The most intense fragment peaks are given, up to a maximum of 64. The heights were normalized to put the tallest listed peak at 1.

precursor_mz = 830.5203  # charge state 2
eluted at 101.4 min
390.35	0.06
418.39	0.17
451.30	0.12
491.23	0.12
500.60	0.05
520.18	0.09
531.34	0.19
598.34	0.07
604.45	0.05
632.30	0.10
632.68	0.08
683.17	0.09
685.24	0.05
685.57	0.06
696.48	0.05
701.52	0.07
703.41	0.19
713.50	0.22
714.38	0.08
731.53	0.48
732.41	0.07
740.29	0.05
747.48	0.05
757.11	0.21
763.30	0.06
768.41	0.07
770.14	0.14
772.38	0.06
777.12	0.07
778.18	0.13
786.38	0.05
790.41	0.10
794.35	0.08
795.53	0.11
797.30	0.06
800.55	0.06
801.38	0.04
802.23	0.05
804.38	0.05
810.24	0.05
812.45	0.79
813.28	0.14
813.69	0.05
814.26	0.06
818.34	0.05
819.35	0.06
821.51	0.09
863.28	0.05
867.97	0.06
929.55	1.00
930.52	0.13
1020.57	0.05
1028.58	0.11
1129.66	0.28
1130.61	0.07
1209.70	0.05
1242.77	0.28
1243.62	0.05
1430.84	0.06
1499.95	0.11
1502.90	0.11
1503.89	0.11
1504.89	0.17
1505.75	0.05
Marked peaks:
mz,ion
451.30,y1 +K(tmtpro)
598.34,y2 +F
929.55,y5 +PFS
1028.58,y6 +V
1129.66,y7 +T
1242.77,y8 +I
418.39,b1 +(tmtpro)-L
531.34,b2 +I
632.30,b3 +T
731.53,b4 +V
1209.70,b8
713.50,b4-H2O
390.35,a1
604.45,a3
800.55,a5
821.51,p-H2O^2
714.38,b4-H2O+i
732.41,b4+i
930.52,y5+i
1130.61,y7+i
1243.62,y8+i
Match: (tmtpro)-LITVPFSFK(tmtpro) (high)
Chemical formula: C69[13C]14H132N12[15N]4O18; Monoisotopic mass: 1659.0257 Da; Bond coverage: 6 of 8; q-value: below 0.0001; Precursor neutral mass: 1659.026 Da

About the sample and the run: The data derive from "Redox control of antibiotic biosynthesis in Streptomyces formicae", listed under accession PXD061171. organism=Streptomyces formicae. Experimental condition: material: whole-cell biomass; medium: SFM agar; time: 5 days growth. Enzyme: trypsin. Fragment spectra were generated by CID and measured on Orbitrap Eclipse. Fragment tolerance: 0.5 m/z.